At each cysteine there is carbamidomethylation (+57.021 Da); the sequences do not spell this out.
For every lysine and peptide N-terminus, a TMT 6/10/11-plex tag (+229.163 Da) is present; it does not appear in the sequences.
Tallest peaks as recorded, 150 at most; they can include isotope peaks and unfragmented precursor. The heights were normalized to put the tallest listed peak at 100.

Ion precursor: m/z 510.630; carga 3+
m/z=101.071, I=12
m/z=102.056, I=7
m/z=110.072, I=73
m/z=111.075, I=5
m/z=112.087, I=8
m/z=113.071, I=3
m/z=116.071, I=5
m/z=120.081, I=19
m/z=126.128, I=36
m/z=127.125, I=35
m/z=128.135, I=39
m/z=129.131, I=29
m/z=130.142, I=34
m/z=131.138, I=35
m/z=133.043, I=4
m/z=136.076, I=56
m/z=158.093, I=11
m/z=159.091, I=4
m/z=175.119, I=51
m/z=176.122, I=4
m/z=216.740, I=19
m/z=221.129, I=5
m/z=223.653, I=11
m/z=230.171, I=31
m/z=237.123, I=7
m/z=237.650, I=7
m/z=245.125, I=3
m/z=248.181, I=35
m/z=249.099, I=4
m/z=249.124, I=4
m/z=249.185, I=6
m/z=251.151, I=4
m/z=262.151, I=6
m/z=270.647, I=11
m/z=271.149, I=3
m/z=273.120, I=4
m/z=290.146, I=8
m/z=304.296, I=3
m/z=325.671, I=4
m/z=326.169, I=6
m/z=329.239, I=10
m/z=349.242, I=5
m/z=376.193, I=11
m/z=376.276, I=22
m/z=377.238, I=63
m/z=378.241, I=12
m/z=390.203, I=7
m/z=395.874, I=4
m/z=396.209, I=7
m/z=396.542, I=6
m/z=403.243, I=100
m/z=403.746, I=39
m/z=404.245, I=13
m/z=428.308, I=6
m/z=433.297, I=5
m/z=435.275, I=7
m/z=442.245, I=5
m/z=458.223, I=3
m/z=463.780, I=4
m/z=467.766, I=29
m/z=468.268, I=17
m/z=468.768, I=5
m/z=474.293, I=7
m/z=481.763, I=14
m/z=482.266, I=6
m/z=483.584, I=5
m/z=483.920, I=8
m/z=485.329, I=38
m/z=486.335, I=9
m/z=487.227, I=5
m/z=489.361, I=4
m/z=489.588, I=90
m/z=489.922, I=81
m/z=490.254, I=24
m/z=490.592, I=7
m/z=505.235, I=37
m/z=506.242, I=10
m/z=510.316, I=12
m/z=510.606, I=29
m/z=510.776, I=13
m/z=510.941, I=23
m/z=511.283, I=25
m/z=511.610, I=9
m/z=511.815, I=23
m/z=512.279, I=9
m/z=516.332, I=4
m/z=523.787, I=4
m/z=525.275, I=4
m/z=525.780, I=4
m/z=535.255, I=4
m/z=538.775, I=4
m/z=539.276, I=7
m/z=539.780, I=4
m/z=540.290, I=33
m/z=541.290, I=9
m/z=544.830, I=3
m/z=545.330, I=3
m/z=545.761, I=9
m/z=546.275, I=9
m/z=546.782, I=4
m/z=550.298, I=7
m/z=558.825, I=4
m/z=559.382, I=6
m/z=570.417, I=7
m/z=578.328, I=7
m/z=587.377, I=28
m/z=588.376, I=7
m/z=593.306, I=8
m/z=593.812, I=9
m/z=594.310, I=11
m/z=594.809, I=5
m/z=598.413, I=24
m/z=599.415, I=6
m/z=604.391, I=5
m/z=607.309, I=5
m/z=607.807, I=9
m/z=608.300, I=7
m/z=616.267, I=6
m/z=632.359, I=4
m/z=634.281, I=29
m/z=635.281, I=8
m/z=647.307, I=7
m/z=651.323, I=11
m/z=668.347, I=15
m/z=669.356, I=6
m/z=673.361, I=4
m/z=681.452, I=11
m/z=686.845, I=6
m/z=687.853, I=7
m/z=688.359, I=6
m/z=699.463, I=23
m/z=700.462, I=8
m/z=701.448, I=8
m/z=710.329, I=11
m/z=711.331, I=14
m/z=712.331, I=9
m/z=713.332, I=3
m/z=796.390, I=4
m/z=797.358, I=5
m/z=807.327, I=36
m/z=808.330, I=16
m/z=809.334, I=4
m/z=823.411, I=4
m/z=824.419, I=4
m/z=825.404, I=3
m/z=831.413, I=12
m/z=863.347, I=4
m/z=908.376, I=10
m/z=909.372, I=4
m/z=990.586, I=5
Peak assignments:
- y1 +R, 175.119
- y2 +D, 290.146
- y4 +HI, 540.290
- y4^2, 270.647
- y5 +Q, 668.347
- y6 +Y, 831.413
- b1 +V, 329.239
- b2 +V, 428.308
- b3 +G, 485.329
- b4 +I, 598.413
- b5 +T, 699.463
- b7 +YQ, 990.586
- y1-NH3, 158.093
- y2-NH3, 273.120
- y5-NH3, 651.323
- y5-H2O^2, 325.671
- y5-NH3^2, 326.169
- y7-NH3^2, 458.223
- b5-H2O, 681.452
- a4, 570.417
- imm(Q), 101.071
- imm(H), 110.072
- imm(R-NH3), 112.087
- imm(Y), 136.076
- cleaved tag, 230.171
- tag reporter, 126.128
- tag reporter, 127.125
- tag reporter, 128.135
- tag reporter, 129.131
- tag reporter, 130.142
- tag reporter, 131.138
- imm(H)+i, 111.075
- y1+i, 176.122
- y4^2+i, 271.149
- b3+i, 486.335
- y4+i, 541.290
- b4+i, 599.415
- y5+i, 669.356
- b5+i, 700.462
Proposed peptide: VVGITYQHIDR 99%
Bonds covered: 9 of 10
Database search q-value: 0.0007
Observed mass: 1528.868 Da
Specificity: one end was not made by the enzyme
Order taken from the database: H8-I9

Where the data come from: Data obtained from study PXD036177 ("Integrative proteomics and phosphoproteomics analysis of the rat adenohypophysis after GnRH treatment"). Species sampled: Rattus norvegicus. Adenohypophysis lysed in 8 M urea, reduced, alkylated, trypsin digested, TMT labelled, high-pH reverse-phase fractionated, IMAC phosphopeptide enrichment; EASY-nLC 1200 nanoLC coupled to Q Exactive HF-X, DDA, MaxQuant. The sample: material: adenohypophysis; multiplexed conditions: negative control and GnRH (gonadorelin) treated. Cleavage enzyme: trypsin. Dissociation method: HCD.